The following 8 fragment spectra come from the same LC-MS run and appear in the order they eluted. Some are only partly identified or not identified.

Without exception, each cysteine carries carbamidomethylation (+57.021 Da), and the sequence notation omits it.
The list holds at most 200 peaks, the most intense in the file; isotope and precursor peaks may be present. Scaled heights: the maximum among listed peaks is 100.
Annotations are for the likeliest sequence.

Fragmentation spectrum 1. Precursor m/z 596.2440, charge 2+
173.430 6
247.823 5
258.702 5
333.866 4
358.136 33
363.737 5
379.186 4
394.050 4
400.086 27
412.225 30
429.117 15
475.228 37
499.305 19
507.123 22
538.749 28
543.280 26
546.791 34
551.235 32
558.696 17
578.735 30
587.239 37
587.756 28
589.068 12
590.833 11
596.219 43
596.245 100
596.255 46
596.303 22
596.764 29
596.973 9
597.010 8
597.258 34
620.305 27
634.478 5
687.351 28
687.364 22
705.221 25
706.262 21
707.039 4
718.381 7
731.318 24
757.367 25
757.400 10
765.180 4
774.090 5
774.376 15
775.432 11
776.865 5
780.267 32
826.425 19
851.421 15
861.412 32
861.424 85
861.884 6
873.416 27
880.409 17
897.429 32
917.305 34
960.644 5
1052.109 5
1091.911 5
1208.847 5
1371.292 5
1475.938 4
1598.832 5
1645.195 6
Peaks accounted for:
y_3 +HQK	412.23
y_6 +FAG	687.35
y_7 +S	774.38
y_8 +S	861.42
b_7	780.27
b_8 +H	917.31
y_7-17	757.37
y_7-17(2+)	379.19
b_3-18	400.09
b_6-18	705.22
precursor-18(2+)	587.24
ID: YS(+79.97)SSFAGHQK
Probability correct: 55%
Alternatives: Y(+79.97)SSSFAGHQK (prob. 40%)

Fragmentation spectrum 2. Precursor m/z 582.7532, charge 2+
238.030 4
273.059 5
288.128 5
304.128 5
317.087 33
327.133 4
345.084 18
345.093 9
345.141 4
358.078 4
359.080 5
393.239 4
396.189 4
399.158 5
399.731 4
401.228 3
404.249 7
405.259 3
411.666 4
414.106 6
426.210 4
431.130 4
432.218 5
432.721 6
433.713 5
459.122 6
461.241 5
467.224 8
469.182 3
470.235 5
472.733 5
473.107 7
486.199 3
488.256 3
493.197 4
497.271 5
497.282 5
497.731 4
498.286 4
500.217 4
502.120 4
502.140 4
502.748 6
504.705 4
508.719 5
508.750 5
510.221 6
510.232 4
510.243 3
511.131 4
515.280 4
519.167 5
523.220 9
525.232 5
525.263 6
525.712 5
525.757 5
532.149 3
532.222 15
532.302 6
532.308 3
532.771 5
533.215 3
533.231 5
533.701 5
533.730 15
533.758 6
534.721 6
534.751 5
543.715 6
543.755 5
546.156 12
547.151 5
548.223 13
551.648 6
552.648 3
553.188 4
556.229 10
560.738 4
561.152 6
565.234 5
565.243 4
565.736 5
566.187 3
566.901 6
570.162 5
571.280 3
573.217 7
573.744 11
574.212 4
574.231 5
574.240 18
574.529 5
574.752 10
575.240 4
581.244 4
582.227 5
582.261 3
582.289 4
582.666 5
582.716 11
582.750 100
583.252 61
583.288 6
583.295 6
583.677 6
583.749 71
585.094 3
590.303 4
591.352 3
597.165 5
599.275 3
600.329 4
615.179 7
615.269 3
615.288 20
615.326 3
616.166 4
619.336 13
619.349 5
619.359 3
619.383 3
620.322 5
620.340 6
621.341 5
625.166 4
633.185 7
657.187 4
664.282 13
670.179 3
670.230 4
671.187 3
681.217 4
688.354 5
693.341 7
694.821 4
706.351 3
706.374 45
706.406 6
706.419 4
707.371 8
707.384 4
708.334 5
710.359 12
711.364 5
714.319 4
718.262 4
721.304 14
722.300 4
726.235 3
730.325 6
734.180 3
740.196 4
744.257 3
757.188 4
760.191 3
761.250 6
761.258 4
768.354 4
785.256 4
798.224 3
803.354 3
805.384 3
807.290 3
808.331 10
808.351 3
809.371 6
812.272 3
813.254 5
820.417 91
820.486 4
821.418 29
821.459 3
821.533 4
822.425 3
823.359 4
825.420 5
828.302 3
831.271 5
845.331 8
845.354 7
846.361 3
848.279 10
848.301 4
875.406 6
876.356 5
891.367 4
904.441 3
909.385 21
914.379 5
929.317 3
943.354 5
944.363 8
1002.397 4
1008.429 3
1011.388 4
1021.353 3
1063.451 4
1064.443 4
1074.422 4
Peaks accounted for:
y_4	404.25
y_5 +Q	532.30
y_6 +S	619.34
y_7 +S	706.37
y_8 +N	820.42
y_9 +Y(+79.97)	1063.45
y_9(2+)	532.22
b_2 +TY(+79.97)	345.08
b_3 +N	459.12
b_4 +S	546.16
b_5 +S	633.19
b_6 +Q	761.25
b_7 +S	848.28
y_5-17	515.28
y_7-18	688.35
y_9-18(2+)	523.22
b_5-18	615.18
b_5-17	616.17
b_7-17	831.27
b_8-18	943.35
a_2	317.09
a_3	431.13
precursor-98(2+)	533.76
precursor-18(2+)	573.74
precursor-17(2+)	574.24
precursor(2+)	582.75
int(Y(+79.97)N)	358.08
precursor(2+) iso1	583.25
y_7 iso1	707.37
y_8 iso1	821.42
y_8 iso2	822.43
ID: TY(+79.97)NSSQSIGK
Probability correct: 99%
Alternatives: n/a

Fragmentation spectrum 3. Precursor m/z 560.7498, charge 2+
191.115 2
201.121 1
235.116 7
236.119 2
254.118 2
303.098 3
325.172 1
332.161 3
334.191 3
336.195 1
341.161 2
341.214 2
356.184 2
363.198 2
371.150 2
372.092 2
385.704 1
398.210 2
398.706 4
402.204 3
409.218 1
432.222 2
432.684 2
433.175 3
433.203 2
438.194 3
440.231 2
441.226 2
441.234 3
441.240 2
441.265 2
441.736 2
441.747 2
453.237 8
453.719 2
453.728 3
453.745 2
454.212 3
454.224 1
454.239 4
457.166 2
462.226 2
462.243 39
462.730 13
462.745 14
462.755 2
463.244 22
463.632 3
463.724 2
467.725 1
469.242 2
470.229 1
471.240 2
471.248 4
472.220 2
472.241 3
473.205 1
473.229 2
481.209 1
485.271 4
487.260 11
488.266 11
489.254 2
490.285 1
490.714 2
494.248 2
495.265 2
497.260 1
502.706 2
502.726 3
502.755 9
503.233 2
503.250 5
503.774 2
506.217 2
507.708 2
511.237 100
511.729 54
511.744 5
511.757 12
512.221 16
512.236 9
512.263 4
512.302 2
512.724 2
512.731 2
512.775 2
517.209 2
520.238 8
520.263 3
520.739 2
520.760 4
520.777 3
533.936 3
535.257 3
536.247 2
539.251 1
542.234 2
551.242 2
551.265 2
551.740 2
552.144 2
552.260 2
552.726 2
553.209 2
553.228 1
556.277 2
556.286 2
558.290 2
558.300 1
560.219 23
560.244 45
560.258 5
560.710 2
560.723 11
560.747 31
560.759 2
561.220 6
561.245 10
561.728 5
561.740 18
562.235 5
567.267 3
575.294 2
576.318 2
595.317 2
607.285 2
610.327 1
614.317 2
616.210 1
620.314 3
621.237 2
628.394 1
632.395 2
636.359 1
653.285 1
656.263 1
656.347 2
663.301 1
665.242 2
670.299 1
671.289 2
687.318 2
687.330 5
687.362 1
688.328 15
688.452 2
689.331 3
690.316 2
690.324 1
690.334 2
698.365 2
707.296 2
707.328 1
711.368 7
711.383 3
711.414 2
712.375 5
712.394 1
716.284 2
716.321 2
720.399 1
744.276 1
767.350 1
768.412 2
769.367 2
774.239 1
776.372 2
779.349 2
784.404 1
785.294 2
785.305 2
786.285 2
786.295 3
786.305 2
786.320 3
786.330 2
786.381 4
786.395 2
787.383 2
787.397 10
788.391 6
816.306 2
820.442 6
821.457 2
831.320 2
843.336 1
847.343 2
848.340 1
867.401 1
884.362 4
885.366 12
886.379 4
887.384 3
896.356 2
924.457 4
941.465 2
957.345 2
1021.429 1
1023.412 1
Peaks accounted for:
y_3 +PPK	341.21
y_5 +SG	485.27
y_6 +E	614.32
y_7 +P	711.37
y_7(2+)	356.18
b_8-98	779.35
a_2	201.12
precursor-98(2+)	511.76
precursor-18(2+)	551.74
precursor(2+)	560.75
precursor-98(2+) iso1	512.26
precursor(2+) iso1	561.25
y_7 iso1	712.38
ID: EVT(+79.97)PESGPPK
Probability correct: 90%
Alternatives: n/a

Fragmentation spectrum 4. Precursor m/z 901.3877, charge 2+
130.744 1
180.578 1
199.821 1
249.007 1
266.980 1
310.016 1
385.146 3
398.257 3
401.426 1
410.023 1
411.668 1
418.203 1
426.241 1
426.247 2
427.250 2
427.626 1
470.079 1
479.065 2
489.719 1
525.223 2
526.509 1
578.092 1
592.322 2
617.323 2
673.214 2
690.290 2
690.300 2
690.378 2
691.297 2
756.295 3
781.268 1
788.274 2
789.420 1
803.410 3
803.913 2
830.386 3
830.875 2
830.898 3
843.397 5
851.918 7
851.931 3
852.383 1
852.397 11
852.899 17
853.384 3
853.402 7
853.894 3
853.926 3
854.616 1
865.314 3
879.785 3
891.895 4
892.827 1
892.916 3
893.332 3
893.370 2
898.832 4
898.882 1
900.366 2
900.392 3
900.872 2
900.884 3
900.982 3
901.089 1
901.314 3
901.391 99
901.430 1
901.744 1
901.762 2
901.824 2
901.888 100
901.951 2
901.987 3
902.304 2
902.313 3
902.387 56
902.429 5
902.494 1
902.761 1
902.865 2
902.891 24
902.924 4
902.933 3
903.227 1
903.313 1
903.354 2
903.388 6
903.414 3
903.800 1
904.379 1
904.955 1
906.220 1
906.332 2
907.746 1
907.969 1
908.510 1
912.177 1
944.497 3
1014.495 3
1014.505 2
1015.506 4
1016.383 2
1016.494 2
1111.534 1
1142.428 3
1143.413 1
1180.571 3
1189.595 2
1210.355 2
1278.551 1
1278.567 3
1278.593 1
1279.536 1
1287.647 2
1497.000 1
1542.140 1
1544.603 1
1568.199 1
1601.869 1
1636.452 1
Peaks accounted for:
y_8	1014.51
y_10 +PS(+79.97)	1278.55
b_6	788.27
b_9 +PEQ	1142.43
y_10-98	1180.57
b_4-98	426.25
b_6-98	690.30
precursor-98(2+)	852.40
precursor(2+)	901.39
precursor-98(2+) iso1	852.90
precursor-98(2+) iso2	853.40
ID: RTS(+79.97)VPS(+79.97)PEQPQPYR
Probability correct: 60%
Alternatives: RT(+79.97)SVPS(+79.97)PEQPQPYR (prob. 30%)

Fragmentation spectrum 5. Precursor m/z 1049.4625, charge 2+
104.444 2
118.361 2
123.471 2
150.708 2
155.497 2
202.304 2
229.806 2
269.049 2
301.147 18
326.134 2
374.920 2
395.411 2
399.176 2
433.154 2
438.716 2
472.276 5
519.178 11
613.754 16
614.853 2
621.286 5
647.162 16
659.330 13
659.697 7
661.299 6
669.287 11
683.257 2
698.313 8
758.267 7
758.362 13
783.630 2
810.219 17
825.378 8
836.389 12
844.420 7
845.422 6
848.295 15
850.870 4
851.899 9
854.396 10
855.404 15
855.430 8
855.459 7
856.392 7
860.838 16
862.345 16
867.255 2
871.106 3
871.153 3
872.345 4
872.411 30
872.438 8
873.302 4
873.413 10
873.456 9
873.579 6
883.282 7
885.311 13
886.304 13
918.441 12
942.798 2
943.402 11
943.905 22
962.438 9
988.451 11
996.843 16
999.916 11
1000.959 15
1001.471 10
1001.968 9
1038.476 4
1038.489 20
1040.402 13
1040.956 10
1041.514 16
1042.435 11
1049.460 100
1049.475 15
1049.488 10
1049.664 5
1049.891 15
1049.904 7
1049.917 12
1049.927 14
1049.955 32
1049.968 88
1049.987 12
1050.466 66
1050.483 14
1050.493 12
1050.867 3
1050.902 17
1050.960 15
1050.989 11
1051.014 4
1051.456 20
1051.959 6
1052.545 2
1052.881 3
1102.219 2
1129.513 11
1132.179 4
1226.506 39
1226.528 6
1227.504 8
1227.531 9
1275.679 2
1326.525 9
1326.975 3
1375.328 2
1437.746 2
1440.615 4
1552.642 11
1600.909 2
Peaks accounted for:
y_8	1042.44
y_10 +PS	1226.51
y_10(2+)	613.75
y_12 +DV	1440.62
b_3 +NVS	301.15
b_9	872.41
b_9-18	854.40
b_11-18	1038.49
a_9	844.42
precursor-17(2+)	1040.96
precursor(2+)	1049.46
a_9 iso1	845.42
b_9 iso1	873.41
y_10 iso1	1227.50
ID: NVSAGTQDVPSPPSDY(+79.97)VER
Probability correct: 55%
Alternatives: n/a

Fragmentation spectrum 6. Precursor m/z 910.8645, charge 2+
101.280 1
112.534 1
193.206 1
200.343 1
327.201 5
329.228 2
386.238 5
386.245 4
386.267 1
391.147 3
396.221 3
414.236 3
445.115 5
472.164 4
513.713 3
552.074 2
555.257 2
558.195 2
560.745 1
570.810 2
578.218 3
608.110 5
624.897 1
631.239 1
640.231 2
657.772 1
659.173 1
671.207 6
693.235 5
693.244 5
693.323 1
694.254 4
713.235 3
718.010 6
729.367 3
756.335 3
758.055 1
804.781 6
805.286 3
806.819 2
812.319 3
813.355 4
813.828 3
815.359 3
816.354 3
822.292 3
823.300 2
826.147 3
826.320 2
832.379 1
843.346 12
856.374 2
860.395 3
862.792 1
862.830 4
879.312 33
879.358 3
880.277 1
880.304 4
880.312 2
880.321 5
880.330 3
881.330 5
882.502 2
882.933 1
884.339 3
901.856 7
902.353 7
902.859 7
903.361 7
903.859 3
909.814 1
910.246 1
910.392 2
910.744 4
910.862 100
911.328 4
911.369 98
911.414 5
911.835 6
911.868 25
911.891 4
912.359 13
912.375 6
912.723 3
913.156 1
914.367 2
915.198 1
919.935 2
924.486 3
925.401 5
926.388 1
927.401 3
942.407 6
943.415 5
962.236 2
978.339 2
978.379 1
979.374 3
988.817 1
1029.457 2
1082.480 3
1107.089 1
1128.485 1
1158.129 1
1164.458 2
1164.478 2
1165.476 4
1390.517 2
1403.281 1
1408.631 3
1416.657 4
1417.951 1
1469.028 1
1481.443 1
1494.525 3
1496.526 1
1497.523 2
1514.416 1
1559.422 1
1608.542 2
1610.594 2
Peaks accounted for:
y_4	578.22
y_5 +D	693.24
y_6 +E	822.29
y_7 +G	879.31
y_8 +V	978.38
y_9 +W	1164.46
y_11 +SY(+79.97)	1494.53
y_12 +N	1608.54
y_12(2+)	804.78
b_3 +VLN	327.20
b_4 +S	414.24
b_6 +Y(+79.97)W	843.35
b_7 +V	942.41
b_9 +GE	1128.49
b_4-18	396.22
b_5-17	640.23
b_6-17	826.32
b_7-17	925.40
a_4	386.24
precursor-18(2+)	901.86
precursor(2+)	910.86
int(LNSY(+79.97))	558.20
y_12(2+) iso1	805.29
y_6 iso1	823.30
precursor-18(2+) iso1	902.35
precursor-18(2+) iso2	902.86
precursor-18(2+) iso3	903.36
precursor(2+) iso1	911.37
precursor(2+) iso2	911.87
precursor(2+) iso3	912.38
b_7 iso1	943.42
ID: VLNSY(+79.97)WVGEDSTY(+79.97)K
Probability correct: 99%
Alternatives: n/a

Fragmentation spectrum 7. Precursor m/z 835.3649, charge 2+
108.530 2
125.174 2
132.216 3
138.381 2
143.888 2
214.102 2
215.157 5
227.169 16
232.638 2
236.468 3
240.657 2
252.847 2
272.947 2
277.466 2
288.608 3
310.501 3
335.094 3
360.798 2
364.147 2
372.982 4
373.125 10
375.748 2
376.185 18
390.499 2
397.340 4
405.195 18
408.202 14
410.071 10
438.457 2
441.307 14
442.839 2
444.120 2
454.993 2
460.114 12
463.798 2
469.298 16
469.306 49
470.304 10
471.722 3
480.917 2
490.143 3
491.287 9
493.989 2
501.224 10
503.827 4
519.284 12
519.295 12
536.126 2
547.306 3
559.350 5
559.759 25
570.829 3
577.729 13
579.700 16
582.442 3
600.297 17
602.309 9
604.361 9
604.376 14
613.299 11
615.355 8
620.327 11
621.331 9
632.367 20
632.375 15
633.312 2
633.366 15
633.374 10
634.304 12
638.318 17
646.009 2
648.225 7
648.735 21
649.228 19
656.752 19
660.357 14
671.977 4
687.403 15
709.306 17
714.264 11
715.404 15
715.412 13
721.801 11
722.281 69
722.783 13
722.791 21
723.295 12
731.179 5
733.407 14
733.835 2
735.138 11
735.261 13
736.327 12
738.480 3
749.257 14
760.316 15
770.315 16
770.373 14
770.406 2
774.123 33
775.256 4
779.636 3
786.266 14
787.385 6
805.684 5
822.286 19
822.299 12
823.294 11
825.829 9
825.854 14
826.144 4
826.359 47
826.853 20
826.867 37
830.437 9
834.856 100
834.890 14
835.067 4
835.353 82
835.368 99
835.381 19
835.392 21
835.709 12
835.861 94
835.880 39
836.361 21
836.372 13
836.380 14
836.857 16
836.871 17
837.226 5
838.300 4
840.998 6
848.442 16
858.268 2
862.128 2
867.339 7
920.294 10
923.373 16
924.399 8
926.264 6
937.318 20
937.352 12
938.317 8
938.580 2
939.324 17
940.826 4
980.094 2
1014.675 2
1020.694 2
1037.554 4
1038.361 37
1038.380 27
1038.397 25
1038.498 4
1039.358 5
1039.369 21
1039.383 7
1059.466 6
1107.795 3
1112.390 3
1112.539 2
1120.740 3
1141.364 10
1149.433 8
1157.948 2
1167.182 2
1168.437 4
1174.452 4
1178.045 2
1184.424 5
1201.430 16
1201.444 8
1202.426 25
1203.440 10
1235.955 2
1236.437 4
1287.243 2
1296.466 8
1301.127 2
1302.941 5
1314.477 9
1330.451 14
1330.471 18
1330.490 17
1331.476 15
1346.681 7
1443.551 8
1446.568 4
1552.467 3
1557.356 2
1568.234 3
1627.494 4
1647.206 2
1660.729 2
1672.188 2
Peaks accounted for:
y_3 +EEK	405.20
y_4 +Y(+79.97)	648.23
y_5 +S	735.26
y_6 +S	822.29
y_7 +D	937.32
y_8 +T	1038.36
y_9 +Y	1201.43
y_10 +E	1330.47
y_11 +L	1443.55
y_11(2+)	722.28
b_4	469.30
b_5 +Y	632.37
b_6 +T	733.41
b_7 +D	848.44
y_7-17	920.29
y_9-17	1184.42
y_12-17(2+)	770.32
b_6-18	715.40
b_7-18	830.44
a_4	441.31
precursor-18(2+)	826.36
precursor(2+)	835.37
int(SY(+79.97)E)	460.11
int(LLEY)	519.28
b_4 iso1	470.30
b_5 iso1	633.37
y_11(2+) iso1	722.78
y_6 iso1	823.29
precursor-18(2+) iso1	826.85
precursor-18(2+) iso1	826.87
y_7 iso1	938.32
y_10 iso1	1331.48
ID: LLLEYTDSSY(+79.97)EEK
Probability correct: 99%
Alternatives: n/a

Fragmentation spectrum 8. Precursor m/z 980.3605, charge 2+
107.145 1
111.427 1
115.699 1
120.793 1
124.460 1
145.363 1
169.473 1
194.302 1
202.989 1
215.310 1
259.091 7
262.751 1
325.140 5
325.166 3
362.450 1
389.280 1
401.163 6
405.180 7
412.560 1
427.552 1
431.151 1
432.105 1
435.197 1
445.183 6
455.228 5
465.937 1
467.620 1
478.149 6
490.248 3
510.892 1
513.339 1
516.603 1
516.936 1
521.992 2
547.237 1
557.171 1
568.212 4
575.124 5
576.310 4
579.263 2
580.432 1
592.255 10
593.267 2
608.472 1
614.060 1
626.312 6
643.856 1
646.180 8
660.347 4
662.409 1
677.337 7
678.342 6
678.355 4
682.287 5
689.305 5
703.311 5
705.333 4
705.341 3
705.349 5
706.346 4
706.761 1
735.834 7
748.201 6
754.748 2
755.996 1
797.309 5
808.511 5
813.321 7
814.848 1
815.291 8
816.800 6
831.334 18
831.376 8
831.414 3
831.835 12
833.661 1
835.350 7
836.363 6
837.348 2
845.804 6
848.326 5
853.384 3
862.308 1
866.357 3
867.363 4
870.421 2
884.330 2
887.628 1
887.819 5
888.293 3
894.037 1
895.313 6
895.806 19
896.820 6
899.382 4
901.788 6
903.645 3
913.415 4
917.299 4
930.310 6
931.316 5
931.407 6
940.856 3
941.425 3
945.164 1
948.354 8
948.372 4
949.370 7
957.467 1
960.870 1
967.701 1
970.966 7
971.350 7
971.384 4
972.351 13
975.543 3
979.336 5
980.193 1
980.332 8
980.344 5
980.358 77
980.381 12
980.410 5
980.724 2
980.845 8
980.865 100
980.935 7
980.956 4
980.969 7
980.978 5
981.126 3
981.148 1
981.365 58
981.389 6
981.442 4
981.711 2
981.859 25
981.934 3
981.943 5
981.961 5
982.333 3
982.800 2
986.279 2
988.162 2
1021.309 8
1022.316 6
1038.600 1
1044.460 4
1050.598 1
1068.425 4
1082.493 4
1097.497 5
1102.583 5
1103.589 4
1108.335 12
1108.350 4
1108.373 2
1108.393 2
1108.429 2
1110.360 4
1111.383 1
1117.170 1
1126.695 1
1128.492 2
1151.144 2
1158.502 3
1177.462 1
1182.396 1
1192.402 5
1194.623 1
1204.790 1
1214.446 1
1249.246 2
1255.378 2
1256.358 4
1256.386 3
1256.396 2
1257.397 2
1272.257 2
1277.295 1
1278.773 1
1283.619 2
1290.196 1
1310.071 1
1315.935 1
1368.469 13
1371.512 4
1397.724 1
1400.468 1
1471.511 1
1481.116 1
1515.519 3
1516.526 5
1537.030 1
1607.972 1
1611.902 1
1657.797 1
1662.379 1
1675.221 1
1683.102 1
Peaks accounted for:
y_3 +DDR	405.18
y_7	1021.31
y_8 +S	1108.35
y_9 +M(+15.99)	1255.38
y_10 +L	1368.47
y_11 +F	1515.52
y_12(2+) +N	815.29
y_13(2+) +C	895.31
b_4	445.18
b_5 +F	592.26
b_6 +L	705.34
y_6-18	888.29
b_7-17	835.35
precursor-18(2+)	971.35
precursor(2+)	980.36
y_7 iso1	1022.32
y_9 iso1	1256.39
y_9 iso2	1257.40
y_11 iso1	1516.53
ID: GLCNFLM(+15.99)SDEEY(+79.97)DDR
Probability correct: 99%
Alternatives: n/a

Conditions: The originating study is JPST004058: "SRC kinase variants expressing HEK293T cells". Taxon: Homo sapiens. Recorded for this sample: strain: HEK293T; material: cell lysate; extract: TiO2 phosphopeptide enrichment. The peptides result from digestion with trypsin.